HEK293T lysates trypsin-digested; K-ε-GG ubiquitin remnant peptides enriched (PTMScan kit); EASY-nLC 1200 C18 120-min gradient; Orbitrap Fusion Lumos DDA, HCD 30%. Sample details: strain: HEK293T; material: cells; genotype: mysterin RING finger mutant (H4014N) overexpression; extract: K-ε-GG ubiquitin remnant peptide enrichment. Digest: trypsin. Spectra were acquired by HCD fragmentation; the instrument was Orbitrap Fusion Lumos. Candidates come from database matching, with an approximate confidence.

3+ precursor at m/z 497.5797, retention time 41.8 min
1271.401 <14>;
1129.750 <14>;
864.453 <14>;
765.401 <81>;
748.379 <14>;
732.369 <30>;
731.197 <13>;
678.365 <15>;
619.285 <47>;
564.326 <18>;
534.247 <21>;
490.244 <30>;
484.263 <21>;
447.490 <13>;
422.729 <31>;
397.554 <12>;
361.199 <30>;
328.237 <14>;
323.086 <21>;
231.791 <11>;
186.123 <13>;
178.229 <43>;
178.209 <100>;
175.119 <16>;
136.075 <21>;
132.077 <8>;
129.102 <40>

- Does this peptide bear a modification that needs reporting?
  Modified: yes (a diglycine remnant of ubiquitin on K6).

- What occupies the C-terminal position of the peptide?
  Arginine, symbol R.

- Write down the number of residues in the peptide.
  Length: 11 residues.

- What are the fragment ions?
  [(175.12, "y1 +R"), (361.20, "y2 +W"), (490.24, "y3 +E"), (619.29, "y4 +E"), (732.37, "y5 +I"), (186.12, "b2 +GK")]

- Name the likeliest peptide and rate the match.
  GKDSEK[+114.0429]IEEWR
Confidence in the match: 90%
Other possibilities: GK[+114.0429]DSEKIEEWR (5%)

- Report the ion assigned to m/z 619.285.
  m/z 619.285, ion y4, the last 4 residues (EEWR), charge 1+.

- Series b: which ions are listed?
  b2.

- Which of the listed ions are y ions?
  y1, y2, y3, y4 and y5.

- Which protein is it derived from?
  Protein O-GlcNAcase (OGA, O60502), residues 598 to 608.